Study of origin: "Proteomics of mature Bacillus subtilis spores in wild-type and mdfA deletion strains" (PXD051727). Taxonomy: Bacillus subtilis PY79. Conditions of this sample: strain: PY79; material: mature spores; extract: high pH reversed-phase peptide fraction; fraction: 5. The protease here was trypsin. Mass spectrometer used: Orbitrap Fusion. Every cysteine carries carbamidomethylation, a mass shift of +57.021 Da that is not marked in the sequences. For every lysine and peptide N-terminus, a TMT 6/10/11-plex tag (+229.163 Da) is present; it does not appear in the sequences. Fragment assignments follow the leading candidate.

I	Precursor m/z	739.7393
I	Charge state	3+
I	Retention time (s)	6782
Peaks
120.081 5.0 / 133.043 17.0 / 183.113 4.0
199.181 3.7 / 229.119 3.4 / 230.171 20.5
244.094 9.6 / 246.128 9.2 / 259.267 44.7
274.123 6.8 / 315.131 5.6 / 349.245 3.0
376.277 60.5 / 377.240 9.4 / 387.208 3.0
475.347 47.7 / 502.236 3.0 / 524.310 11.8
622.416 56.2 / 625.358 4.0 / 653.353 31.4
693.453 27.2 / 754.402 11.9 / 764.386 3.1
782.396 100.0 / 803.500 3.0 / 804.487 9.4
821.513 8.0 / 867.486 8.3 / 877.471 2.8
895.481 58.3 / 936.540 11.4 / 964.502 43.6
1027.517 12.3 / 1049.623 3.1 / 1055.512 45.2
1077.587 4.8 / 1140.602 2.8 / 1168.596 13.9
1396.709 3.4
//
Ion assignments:
376.277	y1
475.347	y2
622.416	y3
693.453	y4
821.513	y5
936.540	y6
1049.623	y7
377.240	b1
524.310	b2
653.353	b3
782.396	b4
895.481	b5
1055.512	b6
1168.596	b7
1396.709	b9
804.487	y5-NH3
764.386	b4-H2O
877.471	b5-H2O
349.245	a1
625.358	a3
754.402	a4
867.486	a5
1027.517	a6
1140.602	a7
229.119	int LD
244.094	int DQ
246.128	int IC-CO
274.123	int IC
315.131	int DQA
387.208	int ICL
502.236	int CLLD
120.081	Imm-F
133.043	Imm-C(cam)
230.171	intact tag
Sequence: FFEEICLLDQAFVK
Certainty: 0.99
Modifications: only the fixed ones | Calculated mass: 2216.1957 Da | Mass error: +0.2 ppm | Bonds covered: 13 of 13 | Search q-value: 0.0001 | Protein match: Elongation factor Ts (tsf, P80700) | Position in protein: 234-247 | Species: Bacillus subtilis | Neutral mass: 2216.196 Da